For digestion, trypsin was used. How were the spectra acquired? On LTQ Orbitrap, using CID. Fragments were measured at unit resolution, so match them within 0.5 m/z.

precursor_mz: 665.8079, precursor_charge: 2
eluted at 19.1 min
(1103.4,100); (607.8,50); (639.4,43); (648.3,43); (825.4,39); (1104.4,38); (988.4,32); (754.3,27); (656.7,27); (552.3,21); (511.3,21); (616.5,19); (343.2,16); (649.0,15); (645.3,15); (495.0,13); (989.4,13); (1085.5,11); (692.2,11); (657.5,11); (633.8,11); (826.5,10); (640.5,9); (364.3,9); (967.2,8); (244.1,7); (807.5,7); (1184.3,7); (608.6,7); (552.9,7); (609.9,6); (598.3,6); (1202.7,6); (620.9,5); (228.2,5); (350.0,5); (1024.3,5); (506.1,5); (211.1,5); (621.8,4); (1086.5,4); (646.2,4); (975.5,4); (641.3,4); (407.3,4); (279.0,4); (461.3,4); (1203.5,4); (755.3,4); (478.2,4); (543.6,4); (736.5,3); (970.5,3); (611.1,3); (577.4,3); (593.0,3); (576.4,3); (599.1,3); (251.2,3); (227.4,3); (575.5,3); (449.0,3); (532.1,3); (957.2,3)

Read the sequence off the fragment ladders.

Precursor: m/z 665.8079; charge: 2+; neutral mass: 1329.601 Da.

Stepping through the y ions from the C-terminus, beginning from water plus a proton (19.018):
y ion 364.3: +345.3 = unidentified residues
y ion 511.3: +147.0 = F
y ion 639.4: +128.1 = K/Q
y ion 754.3: +114.9 = D
y ion 825.4: +71.1 = A
y ion 988.4: +163.0 = Y
y ion 1103.4: +115.0 = D
From: last y ion; to: whole peptide (MH+); difference: 227.2 = perhaps A + R, or K/Q + V, or L/I + N (order unknown)

b ladder, starting at 1.007 for a proton, read from the N-terminus:
b2 228.2: +227.2 = perhaps A + R, or K/Q + V, or L/I + N (order unknown)
b3 343.2: +115.0 = D
b4 506.1: +162.9 = Y
b5 577.4: +71.3 = A
b6 692.2: +114.8 = D
b8 967.2: +275.0 = perhaps C(+57.02) + D, or F + K/Q, or K/Q + M(+15.99) (order unknown)
b9 1024.3: +57.1 = G
b10 1184.3: +160.0 = C(+57.02)
From the final b ion to the full peptide (MH+, water subtracted): 128.3 = K/Q

Sequence with mass gaps: [227.2 Da]DYAD(K/Q)FGC[Carbamidomethyl](K/Q).

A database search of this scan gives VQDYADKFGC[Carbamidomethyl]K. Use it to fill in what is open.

VQ accounts for the 227.2 gap (calc. 227.127).
Peptide mass: 1329.602 Da (calculated).

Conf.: confident, 99%
Peak annotations: 364.3: y3; 511.3: y4; 639.4: y5; 754.3: y6; 825.4: y7; 988.4: y8; 495.0: y8 2+; 1103.4: y9; 552.3: y9 2+; 616.5: y10 2+; 228.2: b2; 343.2: b3; 506.1: b4; 577.4: b5; 692.2: b6; 967.2: b8; 1024.3: b9; 1184.3: b10; 807.5: y7-H2O; 970.5: y8-H2O; 1085.5: y9-H2O; 211.1: b2-NH3; 478.2: a4; 656.7: prec-H2O 2+; 640.5: y5 iso1; 755.3: y6 iso1; 826.5: y7 iso1; 989.4: y8 iso1; 1104.4: y9 iso1